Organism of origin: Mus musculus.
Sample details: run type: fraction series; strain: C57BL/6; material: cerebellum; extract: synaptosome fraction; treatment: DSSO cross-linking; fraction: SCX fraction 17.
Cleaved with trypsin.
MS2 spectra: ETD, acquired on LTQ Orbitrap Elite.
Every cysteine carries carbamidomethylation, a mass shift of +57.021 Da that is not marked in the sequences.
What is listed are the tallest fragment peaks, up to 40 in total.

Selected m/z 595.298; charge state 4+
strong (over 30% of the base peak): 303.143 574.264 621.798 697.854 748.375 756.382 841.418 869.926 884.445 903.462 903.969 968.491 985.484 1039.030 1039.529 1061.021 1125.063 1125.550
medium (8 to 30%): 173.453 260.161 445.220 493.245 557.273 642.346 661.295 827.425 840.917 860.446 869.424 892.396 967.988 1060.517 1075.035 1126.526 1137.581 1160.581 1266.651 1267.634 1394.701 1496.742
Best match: LEEVPGGQGRPEAGRPASEAADGK
Match confidence: 99%
PTMs: none
Theoretical neutral mass: 2377.1622 Da
Bond coverage: 13 of 23
Peak identities: z3 at 303.143 | z5 at 445.220 | z6 at 574.264 | z7 at 661.295 | z10 at 985.484 | z10++ at 493.245 | z12++ at 557.273 | z13++ at 621.798 | z15++ at 748.375 | z17++ at 840.917 | z18++ at 869.424 | z22++ at 1060.517 | c2 at 260.161 | c6 at 642.346 | c8 at 827.425 | c9 at 884.445 | c12 at 1266.651 | c14 at 1394.701 | c14++ at 697.854 | c18++ at 903.462 | c19++ at 967.988 | c21++ at 1039.030 | c23++ at 1125.063 | z15+H at 1496.742 | z17++ M+1 at 841.418 | z18++ M+1 at 869.926 | c18++ M+1 at 903.969 | c19++ M+1 at 968.491 | c21++ M+1 at 1039.529 | z22++ M+1 at 1061.021